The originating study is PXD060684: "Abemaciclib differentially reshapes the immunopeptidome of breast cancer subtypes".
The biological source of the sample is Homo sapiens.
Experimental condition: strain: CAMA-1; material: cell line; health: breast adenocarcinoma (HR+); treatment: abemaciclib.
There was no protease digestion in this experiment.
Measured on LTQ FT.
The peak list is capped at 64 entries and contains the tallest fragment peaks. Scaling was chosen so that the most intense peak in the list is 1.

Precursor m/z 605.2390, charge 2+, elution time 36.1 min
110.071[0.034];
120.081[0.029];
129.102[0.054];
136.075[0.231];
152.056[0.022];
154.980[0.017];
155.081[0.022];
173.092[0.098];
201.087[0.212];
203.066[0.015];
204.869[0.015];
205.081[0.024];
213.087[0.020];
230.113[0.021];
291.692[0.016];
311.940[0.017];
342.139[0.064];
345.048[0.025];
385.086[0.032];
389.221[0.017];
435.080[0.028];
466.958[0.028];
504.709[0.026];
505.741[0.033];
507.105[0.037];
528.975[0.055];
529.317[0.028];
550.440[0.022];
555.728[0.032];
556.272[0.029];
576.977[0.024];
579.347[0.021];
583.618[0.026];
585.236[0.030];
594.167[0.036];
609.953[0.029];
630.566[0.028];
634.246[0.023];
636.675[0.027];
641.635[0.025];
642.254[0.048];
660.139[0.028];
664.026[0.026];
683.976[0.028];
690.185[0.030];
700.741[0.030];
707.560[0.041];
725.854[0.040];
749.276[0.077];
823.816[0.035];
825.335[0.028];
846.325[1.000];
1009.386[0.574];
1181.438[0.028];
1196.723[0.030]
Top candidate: AEYPDEYHGE
Assignment confidence: secure
Chemical formula: C53H68N12O21; Intensity explained: 67%; Cleavages seen: 6 of 9; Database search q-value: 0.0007; From protein: Calponin-3 (CNN3, Q15417); Position in protein: 302-311; Residues whose order the peaks leave open: A1-E2, E6-Y7, G9-E10
Assignments: 205.08 = y2, 342.14 = y3, 634.25 = y5, 749.28 = y6, 846.33 = y7, 1009.39 = y8, 201.09 = b2, 173.09 = a2, 213.09 = int PD, 642.25 = int PDEYH, 110.07 = immonium H, 136.08 = immonium Y